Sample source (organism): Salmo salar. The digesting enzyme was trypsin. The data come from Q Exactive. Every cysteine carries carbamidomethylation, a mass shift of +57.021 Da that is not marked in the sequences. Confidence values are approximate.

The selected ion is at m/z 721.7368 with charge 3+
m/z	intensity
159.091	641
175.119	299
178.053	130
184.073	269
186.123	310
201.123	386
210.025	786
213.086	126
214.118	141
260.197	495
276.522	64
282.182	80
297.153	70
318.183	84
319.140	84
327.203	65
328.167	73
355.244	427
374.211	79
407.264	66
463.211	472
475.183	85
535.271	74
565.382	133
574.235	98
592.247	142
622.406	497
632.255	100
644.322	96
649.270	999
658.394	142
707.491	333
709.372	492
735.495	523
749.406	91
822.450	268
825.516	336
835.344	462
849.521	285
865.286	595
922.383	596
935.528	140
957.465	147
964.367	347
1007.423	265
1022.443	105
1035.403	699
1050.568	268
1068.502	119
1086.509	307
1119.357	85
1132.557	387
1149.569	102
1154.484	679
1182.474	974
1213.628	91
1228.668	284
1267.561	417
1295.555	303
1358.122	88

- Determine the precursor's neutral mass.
  Subtract 1.00728 from the m/z and multiply the result by 3: 2162.189 Da.

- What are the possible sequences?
  RVVPLGLNTYDLIMNFGIK
Chance of being right: 99%

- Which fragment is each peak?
  y2 (260.197), y6 (709.372), y7 (822.450), y8 (935.528), y9 (1050.568), y10 (1213.628), b3 (355.244), b5 (565.382), b6 (622.406), b7 (735.495), b8 (849.521), b11 (1228.668), a7 (707.491), int. FGI (318.183), int. NFG (319.140)

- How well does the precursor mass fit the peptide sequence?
  Theory gives m/z 721.7380; the error is then -1.7 ppm.

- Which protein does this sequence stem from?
  Secreted phosphoprotein 24 (spp2, Q710A1), residues 61 to 79.

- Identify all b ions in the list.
  b3, b5, b6, b7, b8 and b11.

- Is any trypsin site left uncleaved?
  1, namely after R1.